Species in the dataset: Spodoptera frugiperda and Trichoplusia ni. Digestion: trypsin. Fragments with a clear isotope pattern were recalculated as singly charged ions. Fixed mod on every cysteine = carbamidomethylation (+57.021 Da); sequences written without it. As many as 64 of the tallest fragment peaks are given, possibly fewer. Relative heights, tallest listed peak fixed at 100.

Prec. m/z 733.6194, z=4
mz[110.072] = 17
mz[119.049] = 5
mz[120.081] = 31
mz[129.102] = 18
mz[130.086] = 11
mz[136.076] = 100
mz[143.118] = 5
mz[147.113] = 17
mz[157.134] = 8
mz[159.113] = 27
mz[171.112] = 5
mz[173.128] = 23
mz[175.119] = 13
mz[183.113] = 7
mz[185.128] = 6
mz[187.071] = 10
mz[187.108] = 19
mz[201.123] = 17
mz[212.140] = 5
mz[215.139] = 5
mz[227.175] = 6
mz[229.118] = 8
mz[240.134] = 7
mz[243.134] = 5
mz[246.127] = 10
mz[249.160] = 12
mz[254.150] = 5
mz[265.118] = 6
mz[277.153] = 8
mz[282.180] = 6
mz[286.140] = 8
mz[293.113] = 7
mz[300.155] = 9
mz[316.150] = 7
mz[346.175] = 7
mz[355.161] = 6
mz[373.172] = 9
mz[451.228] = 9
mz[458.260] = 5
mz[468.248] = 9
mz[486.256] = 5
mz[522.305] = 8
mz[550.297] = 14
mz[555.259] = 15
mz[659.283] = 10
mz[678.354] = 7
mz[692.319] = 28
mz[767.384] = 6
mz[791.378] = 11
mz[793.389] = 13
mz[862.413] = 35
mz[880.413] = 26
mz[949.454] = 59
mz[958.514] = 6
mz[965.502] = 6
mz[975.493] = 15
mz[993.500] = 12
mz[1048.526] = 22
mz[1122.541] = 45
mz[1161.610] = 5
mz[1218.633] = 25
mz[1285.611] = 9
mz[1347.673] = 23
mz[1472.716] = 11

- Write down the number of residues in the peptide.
  The peptide is 27 residues long.

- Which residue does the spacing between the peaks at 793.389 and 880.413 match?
  The spacing comes out at 87.024. That corresponds to serine (S), residue mass 87.032.

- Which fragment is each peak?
  147.113 = y1 +K, 555.259 = y4 +YNM, 692.319 = y5 +H, 791.378 = y6 +V, 862.413 = y7 +A, 949.454 = y8 +S, 1048.526 = y9 +V, 1161.610 = y10 +L, 1218.633 = y11 +G, 1347.673 = y12 +E, 767.384 = y14++ +SV, 185.128 = b2 +LA, 451.228 = b4 +EH, 550.297 = b5 +V, 678.354 = b7 +GA, 793.389 = b8 +D, 880.413 = b9 +S, 993.500 = b10 +L, 1122.541 = b11 +E, 1285.611 = b12 +Y, 129.102 = y1-H2O, 130.086 = y1-NH3, 975.493 = b10-H2O, 157.134 = a2, 522.305 = a5, 965.502 = a10, 143.118 = internal GL-CO, 159.113 = internal SV-CO, 171.112 = internal GL, 173.128 = internal SL-CO, 183.113 = internal SL-H2O, 187.071 = internal AD, 187.108 = internal SV, 201.123 = internal SL, 215.139 = internal LE-CO, 229.118 = internal VE, 243.134 = internal LE, 249.160 = internal YL-CO, 265.118 = internal EY-CO, 277.153 = internal YL, 286.140 = internal VEG, 293.113 = internal EY, 300.155 = internal EGL, 316.150 = internal DSL, 373.172 = internal SVEG, 110.072 = Imm-H, 136.076 = Imm-Y

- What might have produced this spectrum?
  LAEHVGADSLEYLSVEGLVSAVHYNMK
Confidence in the match: confident

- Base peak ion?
  m/z 136.076 is identified as Imm-Y, representing the immonium ion of tyrosine.

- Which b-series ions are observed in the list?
  b2, b4, b5, b7, b8, b9, b10, b11 and b12.